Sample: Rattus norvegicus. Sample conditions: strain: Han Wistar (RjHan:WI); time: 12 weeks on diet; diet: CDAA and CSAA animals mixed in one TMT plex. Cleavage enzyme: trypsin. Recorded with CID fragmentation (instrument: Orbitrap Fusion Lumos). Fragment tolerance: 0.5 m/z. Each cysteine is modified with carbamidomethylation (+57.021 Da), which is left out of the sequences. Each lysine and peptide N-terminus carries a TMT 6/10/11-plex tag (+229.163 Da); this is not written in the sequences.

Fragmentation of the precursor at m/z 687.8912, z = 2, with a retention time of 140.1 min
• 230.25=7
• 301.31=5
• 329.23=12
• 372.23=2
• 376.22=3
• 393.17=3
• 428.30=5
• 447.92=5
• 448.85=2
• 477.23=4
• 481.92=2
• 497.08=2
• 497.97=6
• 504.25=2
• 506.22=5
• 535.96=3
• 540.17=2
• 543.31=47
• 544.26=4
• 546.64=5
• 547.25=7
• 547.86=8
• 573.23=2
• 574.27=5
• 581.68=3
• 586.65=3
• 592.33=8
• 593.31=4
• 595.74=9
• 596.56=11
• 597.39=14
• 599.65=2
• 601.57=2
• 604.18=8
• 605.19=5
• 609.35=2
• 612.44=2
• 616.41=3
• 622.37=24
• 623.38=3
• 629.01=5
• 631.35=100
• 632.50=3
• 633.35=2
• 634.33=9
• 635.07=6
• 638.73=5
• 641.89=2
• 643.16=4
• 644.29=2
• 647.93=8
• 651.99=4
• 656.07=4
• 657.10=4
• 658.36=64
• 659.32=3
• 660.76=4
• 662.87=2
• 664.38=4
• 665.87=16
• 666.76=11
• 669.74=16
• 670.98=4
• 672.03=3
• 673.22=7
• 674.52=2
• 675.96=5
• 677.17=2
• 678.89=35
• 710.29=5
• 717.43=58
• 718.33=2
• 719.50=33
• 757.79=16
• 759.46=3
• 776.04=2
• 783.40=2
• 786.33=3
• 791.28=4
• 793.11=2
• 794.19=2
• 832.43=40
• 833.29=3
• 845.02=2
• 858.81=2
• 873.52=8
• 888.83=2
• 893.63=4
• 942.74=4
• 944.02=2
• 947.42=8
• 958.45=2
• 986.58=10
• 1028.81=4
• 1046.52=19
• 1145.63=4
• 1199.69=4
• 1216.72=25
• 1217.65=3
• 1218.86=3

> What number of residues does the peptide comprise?
Number of residues: 10.

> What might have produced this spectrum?
VVDDTNITRL
Probability correct: 0.99
Alternative assignments: none

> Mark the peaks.
b4 658.36, y6 717.43, b3 543.31, y7 832.43, precursor-18^2 678.89, b9^2 622.37, y9 1046.52, b1 329.23, b7 986.58, b6 873.52, y8 947.42, b2 428.30, a1 301.31, b3 isotope 544.26, b5 759.46, y7 isotope 833.29, b4 isotope 659.32, y5 616.41, y3-17 372.23, y6 isotope 718.33

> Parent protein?
Keratin, type I cytoskeletal 18 (Krt18, Q5BJY9), residues 181 to 190.

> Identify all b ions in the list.
b1, b2, b3, b4, b5, b6, b7 and b9.

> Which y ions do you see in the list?
y5, y6, y7, y8 and y9.

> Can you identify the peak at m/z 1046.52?
m/z: 1046.52 | Ion: y9 | Description: the last 9 residues (VDDTNITRL), charge 1+